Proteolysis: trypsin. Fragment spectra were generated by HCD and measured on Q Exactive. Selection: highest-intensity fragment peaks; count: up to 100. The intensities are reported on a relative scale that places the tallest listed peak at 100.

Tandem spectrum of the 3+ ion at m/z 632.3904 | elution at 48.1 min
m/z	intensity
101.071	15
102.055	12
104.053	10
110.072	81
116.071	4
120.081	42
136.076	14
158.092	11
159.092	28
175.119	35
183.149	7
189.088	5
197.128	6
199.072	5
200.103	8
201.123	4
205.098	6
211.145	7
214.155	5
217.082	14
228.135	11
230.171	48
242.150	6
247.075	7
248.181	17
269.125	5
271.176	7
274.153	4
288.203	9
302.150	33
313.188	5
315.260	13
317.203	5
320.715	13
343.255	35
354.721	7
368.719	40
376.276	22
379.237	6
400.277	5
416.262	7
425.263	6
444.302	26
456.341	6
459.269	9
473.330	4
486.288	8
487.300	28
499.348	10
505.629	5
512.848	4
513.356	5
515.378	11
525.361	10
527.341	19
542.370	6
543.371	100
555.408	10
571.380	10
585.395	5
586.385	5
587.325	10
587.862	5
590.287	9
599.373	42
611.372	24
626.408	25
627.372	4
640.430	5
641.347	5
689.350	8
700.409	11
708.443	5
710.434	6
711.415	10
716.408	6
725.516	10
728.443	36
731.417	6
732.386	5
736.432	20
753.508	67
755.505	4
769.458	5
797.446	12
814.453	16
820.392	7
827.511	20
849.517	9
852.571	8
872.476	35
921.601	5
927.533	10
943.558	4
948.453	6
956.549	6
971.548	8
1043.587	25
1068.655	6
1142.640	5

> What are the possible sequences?
[TMT6plex]-ITVPLVSEVQIAQLR - almost certain, 99%

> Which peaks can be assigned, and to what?
101.071  Imm-Q
102.055  Imm-E
158.092  y1-NH3
175.119  y1
230.171  tag ion
271.176  y2-NH3
288.203  y2
313.188  internal QIA
315.260  a1
343.255  b1
416.262  y3
444.302  b2
487.300  y4
515.378  a3
525.361  b3-H2O
543.371  b3
640.430  b4
711.415  y6-NH3
725.516  a5
728.443  y6
753.508  b5
827.511  y7
852.571  b6
921.601  b7-H2O
956.549  y8
1043.587  y9
1068.655  b8
Probable co-eluting peptide: [TMT6plex]-SPLVMDVLNIQGVQR (3+, m/z 633.36): y4 459.269, b3 527.341, y5 587.325, b4 626.408, y6 700.409, y7 814.453, b6 872.476, y8 927.533, b7 971.548